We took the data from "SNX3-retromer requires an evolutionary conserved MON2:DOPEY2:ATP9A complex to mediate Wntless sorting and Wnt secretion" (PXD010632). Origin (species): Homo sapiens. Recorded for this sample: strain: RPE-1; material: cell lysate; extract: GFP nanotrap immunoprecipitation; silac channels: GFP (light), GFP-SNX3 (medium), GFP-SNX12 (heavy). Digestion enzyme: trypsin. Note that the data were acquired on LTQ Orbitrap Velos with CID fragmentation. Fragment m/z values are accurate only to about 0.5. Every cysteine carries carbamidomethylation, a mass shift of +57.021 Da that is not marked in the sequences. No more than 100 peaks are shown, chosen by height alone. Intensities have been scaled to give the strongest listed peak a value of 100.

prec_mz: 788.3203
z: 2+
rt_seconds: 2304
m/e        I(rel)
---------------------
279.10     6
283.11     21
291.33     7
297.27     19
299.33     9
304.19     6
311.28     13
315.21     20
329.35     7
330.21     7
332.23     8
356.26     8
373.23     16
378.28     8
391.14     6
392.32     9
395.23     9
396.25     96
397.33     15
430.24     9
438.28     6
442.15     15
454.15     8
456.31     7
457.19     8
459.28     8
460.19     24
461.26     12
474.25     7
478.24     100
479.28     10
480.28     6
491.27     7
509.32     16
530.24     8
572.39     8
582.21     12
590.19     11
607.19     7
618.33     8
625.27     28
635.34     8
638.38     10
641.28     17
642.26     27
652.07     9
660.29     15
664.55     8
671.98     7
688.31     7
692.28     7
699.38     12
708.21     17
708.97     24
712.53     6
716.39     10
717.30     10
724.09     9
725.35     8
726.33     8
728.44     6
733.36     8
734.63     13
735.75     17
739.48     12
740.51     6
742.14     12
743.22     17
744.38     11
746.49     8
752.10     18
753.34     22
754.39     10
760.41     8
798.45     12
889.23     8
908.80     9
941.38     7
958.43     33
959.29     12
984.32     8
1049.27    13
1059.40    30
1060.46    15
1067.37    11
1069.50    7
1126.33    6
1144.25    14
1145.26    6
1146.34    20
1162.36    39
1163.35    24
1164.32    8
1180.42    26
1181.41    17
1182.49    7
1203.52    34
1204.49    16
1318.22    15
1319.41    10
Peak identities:
- y3 +SGK[+8.0142], 299.33
- y4 +P, 396.25
- y5 +L, 509.32
- y6 +E, 638.38
- y7 +C, 798.45
- y8 +C, 958.43
- y9 +T, 1059.40
- y9²⁺, 530.24
- y11 +GS, 1203.52
- b3 +CPD, 373.23
- b4 +G, 430.24
- b6 +ST, 618.33
- b9 +CCE, 1067.37
- b10 +L, 1180.42
- y4-H2O, 378.28
- y5-H2O, 491.27
- y8-NH3, 941.38
- b9-H2O, 1049.27
- b10-H2O, 1162.36
- a6, 590.19
- y4 13C, 397.33
- y8 13C, 959.29
- y9 13C, 1060.46
- b10-H2O 13C, 1163.35
- b10 13C, 1181.41
- y11 13C, 1204.49
Peptide call: CPDGSTCCELPSGK[+8.0142] (confident)
Modified residues: a heavy SILAC label on K14 | Calculated monoisotopic mass: 1574.6255 Da | Precursor error: +0.4 ppm | Matched intensity: 36% | Cleavages seen: 9 of 13 | Source protein: Progranulin (GRN, P28799) | Position in protein: 215-228 | Organism: Homo sapiens | Observed mass: 1574.626 Da